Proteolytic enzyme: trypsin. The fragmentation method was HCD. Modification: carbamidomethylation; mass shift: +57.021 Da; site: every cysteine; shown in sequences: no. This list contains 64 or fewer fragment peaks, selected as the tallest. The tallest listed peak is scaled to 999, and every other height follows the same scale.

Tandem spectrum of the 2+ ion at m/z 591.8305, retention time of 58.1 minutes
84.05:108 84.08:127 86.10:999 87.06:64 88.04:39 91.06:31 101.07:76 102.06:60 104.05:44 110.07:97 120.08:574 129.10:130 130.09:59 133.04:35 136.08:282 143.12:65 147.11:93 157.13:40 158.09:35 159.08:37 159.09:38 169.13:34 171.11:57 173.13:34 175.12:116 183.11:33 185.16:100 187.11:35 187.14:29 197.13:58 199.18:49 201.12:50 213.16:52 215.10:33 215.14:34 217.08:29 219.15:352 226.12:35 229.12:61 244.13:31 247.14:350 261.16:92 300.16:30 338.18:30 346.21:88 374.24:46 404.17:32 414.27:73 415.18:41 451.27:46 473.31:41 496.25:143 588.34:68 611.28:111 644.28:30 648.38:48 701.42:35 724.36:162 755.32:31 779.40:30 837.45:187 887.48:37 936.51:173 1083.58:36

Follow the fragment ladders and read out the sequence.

The precursor ion (m/z 591.8305, charge 2+) has a neutral mass of 1181.646 Da.

In the y series, reading runs from the C-terminus and begins at water plus a proton (19.018):
y1 175.12: +156.10 = R
y(n) 496.25: +321.13 = an unread stretch
y(n) 611.28: +115.03 = D
y(n) 724.36: +113.08 = L/I
y(n) 837.45: +113.09 = L/I
y(n) 936.51: +99.06 = V
y(n) 1083.58: +147.07 = F
MH+ minus the last y ion: 99.07 = V

b series, read from the N-terminus, beginning at a proton (1.007):
b2 247.14: +246.13 = a gap (could be F + V, in either order)
b3 346.21: +99.07 = V

Sequence with mass gaps: VFVLLD[gap 321.13]R. I and L are not distinguished.

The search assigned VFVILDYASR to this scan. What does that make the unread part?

321.13 Da is YAS, whose residues add up to 321.132.
Whole peptide: calculated 1181.644 Da, measured 1181.646.

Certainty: almost certain
Identified fragments: y1 175.12, y4 496.25, y5 611.28, y6 724.36, y7 837.45, y8 936.51, y9 1083.58, b2 247.14, b3 346.21, y1-NH3 158.09, a2 219.15, internal-AS 159.08, internal-VI-CO 185.16, internal-LD-CO 201.12, internal-VI 213.16, internal-LD 229.12, immonium L/I 86.10, immonium D 88.04, immonium F 120.08, immonium Y 136.08
Probable co-eluting peptide: QLCQNAGLDALDVLNK, charge 3, m/z 591.31; its peaks: y1 147.11, y2 261.16, y3 374.24, y4 473.31, y5 588.34, b5 644.28, y6 701.42, y8 887.48